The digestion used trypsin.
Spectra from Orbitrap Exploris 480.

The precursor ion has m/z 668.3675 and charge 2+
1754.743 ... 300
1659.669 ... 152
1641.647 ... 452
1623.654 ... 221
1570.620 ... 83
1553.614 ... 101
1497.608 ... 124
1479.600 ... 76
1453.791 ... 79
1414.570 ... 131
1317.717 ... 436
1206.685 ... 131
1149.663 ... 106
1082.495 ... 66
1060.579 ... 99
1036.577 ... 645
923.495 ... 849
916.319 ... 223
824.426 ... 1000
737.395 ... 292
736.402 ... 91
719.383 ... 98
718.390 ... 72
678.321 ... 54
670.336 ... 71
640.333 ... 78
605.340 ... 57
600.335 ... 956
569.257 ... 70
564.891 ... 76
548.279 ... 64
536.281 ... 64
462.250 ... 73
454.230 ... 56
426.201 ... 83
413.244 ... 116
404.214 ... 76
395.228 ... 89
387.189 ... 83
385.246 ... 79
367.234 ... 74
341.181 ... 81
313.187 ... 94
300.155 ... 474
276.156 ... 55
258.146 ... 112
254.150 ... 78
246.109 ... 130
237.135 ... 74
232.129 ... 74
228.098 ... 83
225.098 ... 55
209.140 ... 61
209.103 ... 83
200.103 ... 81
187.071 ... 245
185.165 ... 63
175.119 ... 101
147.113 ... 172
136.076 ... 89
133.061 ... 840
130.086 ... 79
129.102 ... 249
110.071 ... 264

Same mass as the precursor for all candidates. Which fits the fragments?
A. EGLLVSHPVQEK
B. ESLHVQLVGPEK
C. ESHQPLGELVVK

Candidate A: EGLLVSHPVQEK. Compare the matched b and y ions: 16 for A, 5 for B and 2 for C.

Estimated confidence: very high, 99%
Peak assignments: 824.426 -> y7 | 600.335 -> y5 | 923.495 -> y8 | 1036.577 -> y9 | 300.155 -> b3 | 737.395 -> y6 | 110.071 -> H immonium | 129.102 -> y1-H2O | 187.071 -> b2 | 147.113 -> y1 | 1206.685 -> y11 | 413.244 -> b4 | 258.146 -> y2-H2O | 1149.663 -> y10 | 1060.579 -> b10 | 719.383 -> y6-H2O | 736.402 -> b7 | 395.228 -> b4-H2O | 387.189 -> y3-NH3 | 385.246 -> a4 | 130.086 -> y1-NH3 | 404.214 -> y3 | 462.250 -> y8^2 | 718.390 -> b7-H2O | 454.230 -> internal PVQE | 225.098 -> internal SH | 276.156 -> y2